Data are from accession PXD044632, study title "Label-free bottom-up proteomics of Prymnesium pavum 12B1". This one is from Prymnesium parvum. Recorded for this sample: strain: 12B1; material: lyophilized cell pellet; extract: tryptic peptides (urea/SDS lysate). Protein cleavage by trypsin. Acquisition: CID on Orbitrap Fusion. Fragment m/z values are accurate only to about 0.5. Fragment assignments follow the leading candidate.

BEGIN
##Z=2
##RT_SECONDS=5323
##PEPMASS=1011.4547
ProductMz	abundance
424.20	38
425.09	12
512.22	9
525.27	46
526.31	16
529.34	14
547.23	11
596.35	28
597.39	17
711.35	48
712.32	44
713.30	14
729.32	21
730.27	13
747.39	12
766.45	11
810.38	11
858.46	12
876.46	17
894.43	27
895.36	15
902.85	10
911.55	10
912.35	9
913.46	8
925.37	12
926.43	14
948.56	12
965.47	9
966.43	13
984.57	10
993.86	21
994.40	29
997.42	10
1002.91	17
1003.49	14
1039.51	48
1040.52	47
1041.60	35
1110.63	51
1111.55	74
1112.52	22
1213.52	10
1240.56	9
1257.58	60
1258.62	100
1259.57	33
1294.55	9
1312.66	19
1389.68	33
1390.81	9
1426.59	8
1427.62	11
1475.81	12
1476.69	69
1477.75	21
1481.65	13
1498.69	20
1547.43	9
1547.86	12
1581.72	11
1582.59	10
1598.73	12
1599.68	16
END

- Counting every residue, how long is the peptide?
  Number of residues: 19.

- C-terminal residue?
  It is lysine (K).

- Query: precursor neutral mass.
  2020.895 Da, found by subtracting 1.00728 from the m/z and multiplying the difference by 2.

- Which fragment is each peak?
  - 424.20: y3 +YNK
- 525.27: y4 +T
- 596.35: y5 +A
- 711.35: y6 +D
- 810.38: y7 +V
- 925.37: y8 +D
- 1039.51: y9 +N
- 1110.63: y10 +A
- 1257.58: y11 +F
- 1475.81: y13 +SM
- 911.55: y17^2
- 547.23: b6
- 1426.59: b14
- 1598.73: b16 +AT
- 1240.56: y11-NH3
- 529.34: b6-H2O
- 747.39: b8-H2O
- 894.43: b9-H2O
- 965.47: b10-H2O
- 1294.55: b13-NH3
- 1581.72: b16-NH3
- 425.09: y3 M+1
- 526.31: y4 M+1
- 895.36: b9-H2O M+1
- 1582.59: b16-NH3 M+1

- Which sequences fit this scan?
  TVSSTASMFANDVDATYNK
Confidence in the match: firm
Alternatives: none